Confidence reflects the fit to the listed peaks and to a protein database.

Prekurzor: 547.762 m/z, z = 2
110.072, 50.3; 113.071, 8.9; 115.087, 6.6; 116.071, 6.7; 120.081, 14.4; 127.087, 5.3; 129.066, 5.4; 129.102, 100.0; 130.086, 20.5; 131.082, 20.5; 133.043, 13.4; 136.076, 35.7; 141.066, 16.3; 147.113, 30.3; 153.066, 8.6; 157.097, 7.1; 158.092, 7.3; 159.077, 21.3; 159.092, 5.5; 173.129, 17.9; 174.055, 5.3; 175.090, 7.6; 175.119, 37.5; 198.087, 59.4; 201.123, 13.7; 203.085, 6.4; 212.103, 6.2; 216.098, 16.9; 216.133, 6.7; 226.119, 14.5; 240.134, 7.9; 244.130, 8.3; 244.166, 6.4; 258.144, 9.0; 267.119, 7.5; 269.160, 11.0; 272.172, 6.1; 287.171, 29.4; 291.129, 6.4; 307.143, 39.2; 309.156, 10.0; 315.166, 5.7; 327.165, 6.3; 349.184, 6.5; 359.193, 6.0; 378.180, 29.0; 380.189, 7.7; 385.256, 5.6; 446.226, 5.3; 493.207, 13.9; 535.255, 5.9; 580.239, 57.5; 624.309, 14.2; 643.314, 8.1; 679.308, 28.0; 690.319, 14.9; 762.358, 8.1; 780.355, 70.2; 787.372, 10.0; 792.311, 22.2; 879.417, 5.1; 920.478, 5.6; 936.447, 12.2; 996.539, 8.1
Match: ASGVTVSDAC[Carbamidomethyl]K (prob. 99%)
Monoisotopic mass: 1093.5074 Da; Observed mass: 1093.509 Da
Peak labels: 129.102 y1-H2O | 130.086 y1-NH3 | 131.082 a2 | 133.043 imm(C(cam)) | 141.066 b2-H2O | 147.113 y1 | 157.097 GV internal | 159.077 b2 | 173.129 VT-CO internal | 198.087 b3-H2O | 201.123 VT internal | 216.098 b3 | 226.119 SGV-H2O internal | 240.134 GVT-H2O internal | 244.130 SGV internal | 258.144 GVT internal | 287.171 a4 | 307.143 y2 | 315.166 b4 | 378.180 y3 | 493.207 y4 | 580.239 y5 | 679.308 y6 | 780.355 y7 | 879.417 y8 | 936.447 y9

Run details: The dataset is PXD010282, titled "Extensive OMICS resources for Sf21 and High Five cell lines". Organisms in this study: Spodoptera frugiperda and Trichoplusia ni. Recorded for this sample: strain: Sf21; material: cells; extract: tryptic peptides, high pH reversed-phase prefractionated; method: MaxQuant Andromeda peak list, HCD FTMS. Proteolysis was carried out with trypsin. The software merged each recognised isotope cluster into one peak at charge 1.